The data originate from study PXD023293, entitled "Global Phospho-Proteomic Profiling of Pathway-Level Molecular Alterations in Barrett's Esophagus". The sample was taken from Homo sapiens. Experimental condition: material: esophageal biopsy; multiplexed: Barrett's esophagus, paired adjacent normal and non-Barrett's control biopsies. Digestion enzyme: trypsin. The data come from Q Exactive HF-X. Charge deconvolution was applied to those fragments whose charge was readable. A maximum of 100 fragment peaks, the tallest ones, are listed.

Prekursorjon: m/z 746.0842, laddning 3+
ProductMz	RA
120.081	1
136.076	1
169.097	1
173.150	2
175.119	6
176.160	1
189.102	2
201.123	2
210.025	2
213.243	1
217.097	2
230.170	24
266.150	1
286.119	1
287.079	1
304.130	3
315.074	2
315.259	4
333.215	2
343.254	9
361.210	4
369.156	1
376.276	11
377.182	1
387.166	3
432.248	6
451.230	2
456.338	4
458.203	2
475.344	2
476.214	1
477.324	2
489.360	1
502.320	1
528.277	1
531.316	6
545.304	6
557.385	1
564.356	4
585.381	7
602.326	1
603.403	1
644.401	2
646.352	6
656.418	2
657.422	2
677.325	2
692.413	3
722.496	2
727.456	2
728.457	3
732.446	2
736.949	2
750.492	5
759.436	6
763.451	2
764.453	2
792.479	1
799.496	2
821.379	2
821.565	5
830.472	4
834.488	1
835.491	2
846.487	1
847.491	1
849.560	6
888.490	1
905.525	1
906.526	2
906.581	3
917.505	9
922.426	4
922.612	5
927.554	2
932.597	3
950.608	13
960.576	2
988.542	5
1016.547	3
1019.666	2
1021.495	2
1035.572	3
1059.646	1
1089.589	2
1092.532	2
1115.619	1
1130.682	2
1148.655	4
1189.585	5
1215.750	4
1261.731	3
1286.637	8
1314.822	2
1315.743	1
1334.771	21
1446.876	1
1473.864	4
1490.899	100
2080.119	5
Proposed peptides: {"(tmt)-YK(tmt)VTPPAVTGSPEFER": "99%"}
Modifications: a TMT 6/10/11-plex tag on the N-terminus and a TMT 6/10/11-plex tag on K2; Calculated monoisotopic mass: 2235.2305 Da; Bonds covered: 12 of 15; From protein: Microsomal glutathione S-transferase 2 (MGST2, Q99735); Protein's organism: Homo sapiens
Interpreted peaks: 120.081 Imm-F | 136.076 Imm-Y | 175.119 y(1) | 230.170 cleaved tag | 451.230 y(3) | 677.325 y(5) | 722.496 a(2) | 736.949 b(10)++ | 750.492 b(2) | 821.379 y(7) | 821.565 a(3) | 849.560 b(3) | 922.426 y(8) | 922.612 a(4) | 932.597 b(4)-H2O | 950.608 b(4) | 1021.495 y(9) | 1092.532 y(10) | 1189.585 y(11) | 1215.750 b(7) | 1286.637 y(12) | 1314.822 b(8)